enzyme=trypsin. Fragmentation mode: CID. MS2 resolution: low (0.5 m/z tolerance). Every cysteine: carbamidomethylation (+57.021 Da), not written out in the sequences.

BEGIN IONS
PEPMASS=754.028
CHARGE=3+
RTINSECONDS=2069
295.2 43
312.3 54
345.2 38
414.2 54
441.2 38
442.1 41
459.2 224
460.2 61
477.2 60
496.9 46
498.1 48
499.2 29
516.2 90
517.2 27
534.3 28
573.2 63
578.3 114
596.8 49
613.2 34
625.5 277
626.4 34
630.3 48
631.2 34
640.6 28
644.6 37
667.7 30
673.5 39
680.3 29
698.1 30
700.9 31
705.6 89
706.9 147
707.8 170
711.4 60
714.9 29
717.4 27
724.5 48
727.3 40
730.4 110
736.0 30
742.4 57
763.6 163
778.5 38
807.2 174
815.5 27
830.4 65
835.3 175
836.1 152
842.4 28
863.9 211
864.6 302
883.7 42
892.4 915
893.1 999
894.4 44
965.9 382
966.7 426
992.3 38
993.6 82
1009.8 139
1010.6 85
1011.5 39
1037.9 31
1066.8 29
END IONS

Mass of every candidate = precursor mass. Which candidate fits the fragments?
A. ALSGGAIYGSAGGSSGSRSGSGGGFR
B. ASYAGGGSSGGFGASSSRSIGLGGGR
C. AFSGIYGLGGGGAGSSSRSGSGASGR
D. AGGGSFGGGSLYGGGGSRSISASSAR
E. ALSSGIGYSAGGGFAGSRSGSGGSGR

D

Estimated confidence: 99%
Peak annotations:
459.2  b(6)-H2O
460.2  b(6)-H2O M+1
477.2  b(6)
516.2  b(7)-H2O
517.2  b(7)-H2O M+1
534.3  b(7)
578.3  y(6)
596.8  y(13)++
625.5  y(14)++
630.3  b(9)-H2O
706.9  y(15)++
730.4  y(25)+++
763.6  y(16)++
778.5  y(8)
807.2  y(17)++
830.4  b(11)-H2O
835.3  y(18)++
863.9  y(19)++
892.4  y(20)++
965.9  y(21)++
1009.8  y(22)++